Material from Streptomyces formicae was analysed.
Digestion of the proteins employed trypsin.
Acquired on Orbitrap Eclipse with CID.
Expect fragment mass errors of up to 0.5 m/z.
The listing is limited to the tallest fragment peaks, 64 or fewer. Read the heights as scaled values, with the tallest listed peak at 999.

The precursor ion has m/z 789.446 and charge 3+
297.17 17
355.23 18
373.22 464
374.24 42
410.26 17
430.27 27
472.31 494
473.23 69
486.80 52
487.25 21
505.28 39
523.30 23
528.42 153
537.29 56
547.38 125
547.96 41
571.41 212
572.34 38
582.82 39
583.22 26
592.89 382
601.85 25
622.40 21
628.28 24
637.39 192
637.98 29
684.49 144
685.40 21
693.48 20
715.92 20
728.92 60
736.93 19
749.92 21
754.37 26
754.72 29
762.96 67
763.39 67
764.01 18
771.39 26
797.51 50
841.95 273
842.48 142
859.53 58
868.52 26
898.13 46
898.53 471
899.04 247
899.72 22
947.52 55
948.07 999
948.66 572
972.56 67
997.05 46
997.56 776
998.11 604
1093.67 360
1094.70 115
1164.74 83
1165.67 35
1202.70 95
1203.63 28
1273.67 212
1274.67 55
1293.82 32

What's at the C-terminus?
Arginine, written R.

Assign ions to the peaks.
373.22: y3, 374.24: y3 isotope, 472.31: y4, 473.23: y4 isotope, 505.28: b2, 547.38: y10++, 571.41: y5, 572.34: y5 isotope, 582.82: y11++, 637.39: b9++, 684.49: y6, 685.40: y6 isotope, 749.92: b11++, 754.37: y14++, 797.51: y7, 841.95: b13++, 859.53: b5, 868.52: y8, 898.53: b14++, 948.07: b15++, 972.56: b6, 997.56: b16++, 1093.67: y10, 1094.70: y10 isotope, 1164.74: y11, 1165.67: y11 isotope, 1202.70: b8, 1203.63: b8 isotope, 1273.67: b9, 1274.67: b9 isotope, 1293.82: y12

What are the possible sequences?
[+304.2071]-AEPEQLTEAPQALIVVPTR
Confidence: almost certain